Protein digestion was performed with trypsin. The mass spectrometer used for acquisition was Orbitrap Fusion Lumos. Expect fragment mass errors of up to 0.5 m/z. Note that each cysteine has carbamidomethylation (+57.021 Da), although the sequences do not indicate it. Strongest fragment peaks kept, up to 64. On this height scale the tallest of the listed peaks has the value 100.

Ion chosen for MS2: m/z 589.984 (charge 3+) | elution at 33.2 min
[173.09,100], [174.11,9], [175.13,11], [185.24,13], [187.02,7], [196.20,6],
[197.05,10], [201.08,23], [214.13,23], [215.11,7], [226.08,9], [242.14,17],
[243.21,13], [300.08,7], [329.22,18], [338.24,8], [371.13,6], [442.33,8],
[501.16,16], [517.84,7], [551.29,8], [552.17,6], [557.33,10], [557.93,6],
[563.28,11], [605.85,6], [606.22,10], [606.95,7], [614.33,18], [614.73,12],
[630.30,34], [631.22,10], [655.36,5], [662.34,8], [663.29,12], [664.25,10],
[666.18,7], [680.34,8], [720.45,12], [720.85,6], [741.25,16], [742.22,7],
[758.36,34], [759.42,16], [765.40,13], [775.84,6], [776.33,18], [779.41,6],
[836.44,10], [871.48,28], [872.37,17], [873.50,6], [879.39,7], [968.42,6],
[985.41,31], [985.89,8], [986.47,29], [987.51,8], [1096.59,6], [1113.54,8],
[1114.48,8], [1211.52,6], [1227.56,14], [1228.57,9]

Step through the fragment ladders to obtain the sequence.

The 3+ precursor ion, m/z 589.984, has neutral mass 1766.930 Da.

y ions read from the C-terminal end; the starting point is water plus a proton (19.018):
y1 175.13: +156.11 = R
y2 338.24: +163.11 = Y
y3 501.16: +162.92 = Y
y4 630.30: +129.14 = E
y5 758.36: +128.06 = K/Q
y6 871.48: +113.12 = L/I
y7 985.41: +113.93 = N
y8 1113.54: +128.13 = K/Q
y9 1227.56: +114.02 = N
Remaining mass between the last y ion and MH+: 540.38 = a gap that this step does not resolve

Stepping through the b ions from the N-terminus, beginning from a proton (1.007):
b2 201.08: +200.07 = a gap that may be A + E, or L/I + S, or T + V (this step gives no order)
b3 329.22: +128.14 = K/Q
b4 442.33: +113.11 = L/I
b6 655.36: +213.03 = a gap that may be G + R, or N + V (this step gives no order)

The complement of y 1227.56 lies 99.05 from b 442.33: V

These steps get as far as (200.07 Da)(K/Q)LVN(K/Q)NL(K/Q)EYYR, leaving the gaps open. L = Leu or Ile.

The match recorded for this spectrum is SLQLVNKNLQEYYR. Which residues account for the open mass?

SL weighs 200.116, for the gap of 200.07.
The whole peptide comes to 1766.932 Da, against 1766.930 measured.

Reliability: secure, 99%
Annotation: 173.09 -> a2; 175.13 -> y1; 201.08 -> b2; 329.22 -> b3; 338.24 -> y2; 442.33 -> b4; 501.16 -> y3; 557.33 -> y8²⁺; 614.33 -> y9²⁺; 630.30 -> y4; 631.22 -> y4 iso1; 655.36 -> b6; 720.45 -> y11²⁺; 741.25 -> y5-NH3; 742.22 -> y5-NH3 iso1; 758.36 -> y5; 759.42 -> y5 iso1; 871.48 -> y6; 872.37 -> y6 iso1; 968.42 -> y7-NH3; 985.41 -> y7; 1096.59 -> y8-NH3; 1113.54 -> y8; 1227.56 -> y9; 1228.57 -> y9 iso1